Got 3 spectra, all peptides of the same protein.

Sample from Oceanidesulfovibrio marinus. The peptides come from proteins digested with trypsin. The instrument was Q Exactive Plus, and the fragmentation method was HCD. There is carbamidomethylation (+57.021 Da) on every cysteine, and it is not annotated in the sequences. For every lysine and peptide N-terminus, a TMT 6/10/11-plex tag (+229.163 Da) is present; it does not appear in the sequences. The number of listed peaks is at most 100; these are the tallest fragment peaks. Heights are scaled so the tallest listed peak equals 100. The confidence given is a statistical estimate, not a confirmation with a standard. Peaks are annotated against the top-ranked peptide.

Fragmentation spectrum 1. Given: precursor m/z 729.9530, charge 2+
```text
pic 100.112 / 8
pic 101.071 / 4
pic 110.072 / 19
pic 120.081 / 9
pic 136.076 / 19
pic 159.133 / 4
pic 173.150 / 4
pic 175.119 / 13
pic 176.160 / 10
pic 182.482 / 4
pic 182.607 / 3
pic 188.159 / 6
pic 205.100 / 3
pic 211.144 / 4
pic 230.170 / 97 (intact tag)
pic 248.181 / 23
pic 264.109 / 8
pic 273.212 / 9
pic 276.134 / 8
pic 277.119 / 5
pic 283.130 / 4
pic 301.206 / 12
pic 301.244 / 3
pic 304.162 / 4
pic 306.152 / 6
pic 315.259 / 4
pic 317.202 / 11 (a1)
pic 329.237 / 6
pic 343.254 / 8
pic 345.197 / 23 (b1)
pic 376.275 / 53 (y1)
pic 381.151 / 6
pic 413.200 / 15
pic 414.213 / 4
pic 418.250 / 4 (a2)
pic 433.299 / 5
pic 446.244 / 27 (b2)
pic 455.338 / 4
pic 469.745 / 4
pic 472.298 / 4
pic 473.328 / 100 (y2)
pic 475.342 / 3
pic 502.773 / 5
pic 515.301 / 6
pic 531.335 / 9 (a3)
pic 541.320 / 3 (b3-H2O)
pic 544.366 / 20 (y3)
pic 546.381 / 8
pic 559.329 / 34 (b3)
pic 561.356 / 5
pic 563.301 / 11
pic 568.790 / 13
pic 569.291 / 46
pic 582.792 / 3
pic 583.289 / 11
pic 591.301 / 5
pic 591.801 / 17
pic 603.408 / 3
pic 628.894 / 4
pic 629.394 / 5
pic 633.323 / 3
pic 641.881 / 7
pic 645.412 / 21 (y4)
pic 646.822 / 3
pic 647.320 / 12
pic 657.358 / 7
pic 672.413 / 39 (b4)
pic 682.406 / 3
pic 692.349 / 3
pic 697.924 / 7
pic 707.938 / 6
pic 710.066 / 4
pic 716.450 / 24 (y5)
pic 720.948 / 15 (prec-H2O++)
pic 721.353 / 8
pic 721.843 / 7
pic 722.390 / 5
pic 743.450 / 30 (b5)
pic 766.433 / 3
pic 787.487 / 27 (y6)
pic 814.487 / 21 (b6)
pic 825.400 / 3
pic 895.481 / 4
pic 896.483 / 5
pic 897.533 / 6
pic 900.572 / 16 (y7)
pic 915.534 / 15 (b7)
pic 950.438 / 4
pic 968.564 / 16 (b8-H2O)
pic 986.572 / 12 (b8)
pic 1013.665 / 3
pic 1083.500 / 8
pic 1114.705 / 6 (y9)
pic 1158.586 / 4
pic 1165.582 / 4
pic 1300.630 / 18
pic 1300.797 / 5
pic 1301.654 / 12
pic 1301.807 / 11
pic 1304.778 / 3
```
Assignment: DTILAATAPK (confident)

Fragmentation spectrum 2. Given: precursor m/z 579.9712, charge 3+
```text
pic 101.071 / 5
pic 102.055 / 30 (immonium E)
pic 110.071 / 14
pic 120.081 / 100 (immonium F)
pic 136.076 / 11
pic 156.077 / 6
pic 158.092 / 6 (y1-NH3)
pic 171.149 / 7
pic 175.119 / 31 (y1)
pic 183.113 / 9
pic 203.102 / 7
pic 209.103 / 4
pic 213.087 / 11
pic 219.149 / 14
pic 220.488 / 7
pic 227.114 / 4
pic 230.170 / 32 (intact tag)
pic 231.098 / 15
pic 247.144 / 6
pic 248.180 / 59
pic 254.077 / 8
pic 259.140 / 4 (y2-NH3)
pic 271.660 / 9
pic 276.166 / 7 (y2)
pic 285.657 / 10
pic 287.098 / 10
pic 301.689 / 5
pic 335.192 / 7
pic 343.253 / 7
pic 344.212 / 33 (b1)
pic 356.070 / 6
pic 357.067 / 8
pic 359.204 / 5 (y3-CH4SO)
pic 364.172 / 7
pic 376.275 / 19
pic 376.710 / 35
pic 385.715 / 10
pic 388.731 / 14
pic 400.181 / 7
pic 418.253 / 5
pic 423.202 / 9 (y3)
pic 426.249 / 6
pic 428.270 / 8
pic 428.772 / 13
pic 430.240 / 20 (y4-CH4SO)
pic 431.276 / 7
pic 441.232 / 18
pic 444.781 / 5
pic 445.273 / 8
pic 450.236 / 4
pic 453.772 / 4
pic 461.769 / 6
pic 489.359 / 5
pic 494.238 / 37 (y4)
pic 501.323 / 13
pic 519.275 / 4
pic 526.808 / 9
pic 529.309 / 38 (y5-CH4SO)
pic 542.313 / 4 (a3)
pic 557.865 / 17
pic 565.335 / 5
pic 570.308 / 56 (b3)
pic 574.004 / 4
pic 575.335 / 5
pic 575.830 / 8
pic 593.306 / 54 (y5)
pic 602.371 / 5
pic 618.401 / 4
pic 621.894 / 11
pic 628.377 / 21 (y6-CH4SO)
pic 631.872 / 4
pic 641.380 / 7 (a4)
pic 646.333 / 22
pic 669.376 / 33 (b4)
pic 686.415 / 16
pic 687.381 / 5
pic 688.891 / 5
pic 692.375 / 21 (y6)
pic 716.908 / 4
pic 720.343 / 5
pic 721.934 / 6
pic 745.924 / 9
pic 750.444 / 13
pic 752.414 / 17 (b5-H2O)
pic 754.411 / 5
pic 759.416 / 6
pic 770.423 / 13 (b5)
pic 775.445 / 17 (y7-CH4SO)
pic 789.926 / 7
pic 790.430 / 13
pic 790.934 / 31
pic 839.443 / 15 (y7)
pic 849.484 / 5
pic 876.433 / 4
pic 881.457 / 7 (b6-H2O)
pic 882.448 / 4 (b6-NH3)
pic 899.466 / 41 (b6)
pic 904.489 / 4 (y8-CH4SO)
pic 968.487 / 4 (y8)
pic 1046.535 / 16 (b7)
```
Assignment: NPEVTEFVVAM(+15.99)TR (confident)

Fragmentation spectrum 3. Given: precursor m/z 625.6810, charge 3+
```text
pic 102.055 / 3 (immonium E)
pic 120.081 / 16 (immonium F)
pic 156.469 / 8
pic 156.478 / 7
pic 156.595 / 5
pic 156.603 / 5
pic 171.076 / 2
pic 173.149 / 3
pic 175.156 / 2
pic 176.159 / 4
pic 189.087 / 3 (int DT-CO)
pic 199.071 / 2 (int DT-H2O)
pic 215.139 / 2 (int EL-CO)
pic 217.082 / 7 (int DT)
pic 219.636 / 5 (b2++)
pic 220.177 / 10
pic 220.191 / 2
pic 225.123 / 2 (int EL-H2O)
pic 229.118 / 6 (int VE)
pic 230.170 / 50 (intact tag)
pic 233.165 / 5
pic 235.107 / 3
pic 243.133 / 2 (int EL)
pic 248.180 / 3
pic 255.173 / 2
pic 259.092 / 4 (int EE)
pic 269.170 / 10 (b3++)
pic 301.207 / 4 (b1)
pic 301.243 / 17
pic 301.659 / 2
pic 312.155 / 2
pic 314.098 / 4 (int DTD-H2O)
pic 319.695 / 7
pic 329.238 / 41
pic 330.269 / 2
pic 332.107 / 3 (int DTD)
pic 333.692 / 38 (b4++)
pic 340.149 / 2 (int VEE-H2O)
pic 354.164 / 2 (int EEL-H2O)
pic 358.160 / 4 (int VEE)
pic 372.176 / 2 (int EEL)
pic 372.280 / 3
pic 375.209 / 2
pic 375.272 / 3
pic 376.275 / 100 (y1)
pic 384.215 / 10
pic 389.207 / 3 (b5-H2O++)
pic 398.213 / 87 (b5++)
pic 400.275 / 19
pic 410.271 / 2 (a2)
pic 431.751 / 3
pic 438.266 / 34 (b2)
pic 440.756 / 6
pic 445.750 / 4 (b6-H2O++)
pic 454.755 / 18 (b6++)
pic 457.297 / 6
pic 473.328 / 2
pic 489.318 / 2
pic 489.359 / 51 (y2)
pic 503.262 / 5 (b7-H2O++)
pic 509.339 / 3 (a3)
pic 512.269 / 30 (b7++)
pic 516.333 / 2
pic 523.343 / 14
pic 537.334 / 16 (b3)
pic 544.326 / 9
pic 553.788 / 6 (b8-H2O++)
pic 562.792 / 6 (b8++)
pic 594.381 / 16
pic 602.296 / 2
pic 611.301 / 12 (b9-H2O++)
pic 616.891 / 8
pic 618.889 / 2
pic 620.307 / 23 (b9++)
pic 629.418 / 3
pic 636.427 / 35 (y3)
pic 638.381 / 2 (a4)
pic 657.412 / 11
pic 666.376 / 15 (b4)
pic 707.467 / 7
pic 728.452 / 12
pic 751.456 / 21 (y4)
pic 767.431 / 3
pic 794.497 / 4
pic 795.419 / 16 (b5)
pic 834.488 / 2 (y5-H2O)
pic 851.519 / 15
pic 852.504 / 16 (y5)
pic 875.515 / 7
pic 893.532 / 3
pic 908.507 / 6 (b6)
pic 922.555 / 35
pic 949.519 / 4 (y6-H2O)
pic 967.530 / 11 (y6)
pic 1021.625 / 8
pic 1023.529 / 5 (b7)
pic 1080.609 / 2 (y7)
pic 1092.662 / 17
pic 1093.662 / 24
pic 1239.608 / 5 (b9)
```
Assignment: AHVEELDTDFIK (confident)
Likely also present: VAGSLAFK (2+, m/z 625.90): b2 (400.275) | b3 (457.297) | y2 (523.343) | b4 (544.326) | y3 (594.381) | b5 (657.412) | y4 (707.467) | b6 (728.452) | y5 (794.497) | y6 (851.519) | b7 (875.515) | y7 (922.555)

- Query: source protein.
  Adenylosuccinate lyase (DQK91_02565, A0A6P1ZM09).

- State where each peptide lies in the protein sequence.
  AHVEELDTDFIK (61-72), NPEVTEFVVAMTR (285-297), DTILAATAPK (391-400).

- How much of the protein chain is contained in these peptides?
  That is 35 of 460 residues, so 8%.